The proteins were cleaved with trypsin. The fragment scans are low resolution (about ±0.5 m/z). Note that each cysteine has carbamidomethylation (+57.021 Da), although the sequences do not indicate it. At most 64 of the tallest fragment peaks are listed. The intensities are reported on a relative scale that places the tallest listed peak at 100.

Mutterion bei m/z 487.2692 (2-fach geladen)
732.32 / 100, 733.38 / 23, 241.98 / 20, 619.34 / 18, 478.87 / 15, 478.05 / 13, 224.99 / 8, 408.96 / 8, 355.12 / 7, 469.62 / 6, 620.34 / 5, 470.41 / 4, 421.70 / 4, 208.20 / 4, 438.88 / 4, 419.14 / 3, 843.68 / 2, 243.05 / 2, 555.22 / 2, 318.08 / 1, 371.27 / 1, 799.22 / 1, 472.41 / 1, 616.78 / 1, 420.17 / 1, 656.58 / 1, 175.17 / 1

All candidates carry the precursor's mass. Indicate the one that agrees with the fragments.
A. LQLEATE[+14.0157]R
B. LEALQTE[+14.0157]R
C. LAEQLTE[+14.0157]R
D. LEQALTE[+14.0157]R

Option A. Matching b and y ions: 10 for A, 7 for B, 6 for C and 8 for D.

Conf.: probable, 90%
Matched peaks:
| m/z | ion |
|---|---|
| 224.99 | b2-NH3 |
| 241.98 | b2 |
| 318.08 | y2 |
| 355.12 | b3 |
| 419.14 | y3 |
| 420.17 | y3 iso1 |
| 421.70 | y7-H2O²⁺ |
| 478.05 | parent-H2O²⁺ |
| 555.22 | b5 |
| 619.34 | y5 |
| 620.34 | y5 iso1 |
| 732.32 | y6 |
| 733.38 | y6 iso1 |